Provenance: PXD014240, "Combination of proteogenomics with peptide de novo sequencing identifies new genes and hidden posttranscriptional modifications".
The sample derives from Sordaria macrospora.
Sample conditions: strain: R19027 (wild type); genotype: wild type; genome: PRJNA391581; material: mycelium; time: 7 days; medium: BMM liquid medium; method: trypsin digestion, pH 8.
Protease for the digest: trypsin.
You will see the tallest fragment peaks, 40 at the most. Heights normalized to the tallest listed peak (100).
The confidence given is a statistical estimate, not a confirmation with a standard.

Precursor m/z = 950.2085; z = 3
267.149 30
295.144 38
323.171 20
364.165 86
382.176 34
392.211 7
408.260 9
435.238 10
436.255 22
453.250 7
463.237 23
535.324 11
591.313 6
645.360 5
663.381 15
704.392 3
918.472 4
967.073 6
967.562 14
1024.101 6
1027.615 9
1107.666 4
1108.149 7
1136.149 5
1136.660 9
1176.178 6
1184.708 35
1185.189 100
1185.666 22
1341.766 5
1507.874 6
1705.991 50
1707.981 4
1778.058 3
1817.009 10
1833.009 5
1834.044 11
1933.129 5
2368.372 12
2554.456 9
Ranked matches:
- FFSVPGPAIVQPTPQRVPLLLQAGTSK - confident, 99%
PTMs: none
Elemental formula: C133H214N34O35
Calculated mass: 2847.6011 Da
Intensity explained: 83%
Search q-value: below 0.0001
Precursor neutral mass: 2847.604 Da
Order not fixed by the main ion series: P7-I9, P12-T13, P14-V17, P18-L20, Q22-A23, G24-K27
Ions assigned: 267.149 = a2 | 295.144 = b2 | 323.171 = int(PGPA) | 364.165 = b3-18 | 382.176 = b3 | 392.211 = y4 | 436.255 = int(PGPAI) | 463.237 = b4-18 | 535.324 = int(PGPAIV) | 591.313 = y6 | 704.392 = y7 | 967.073 = y18^2+ | 1027.615 = y10 | 1107.666 = y21^2+ | 1136.149 = y22^2+ | 1136.660 = y22^2+ isotope | 1176.178 = y23-17^2+ | 1184.708 = y23^2+ | 1185.189 = b22-17^2+ | 1507.874 = y14 | 1705.991 = y16 | 1817.009 = y17-17 | 1834.044 = y17 | 1933.129 = y18 | 2368.372 = y23 | 2554.456 = y25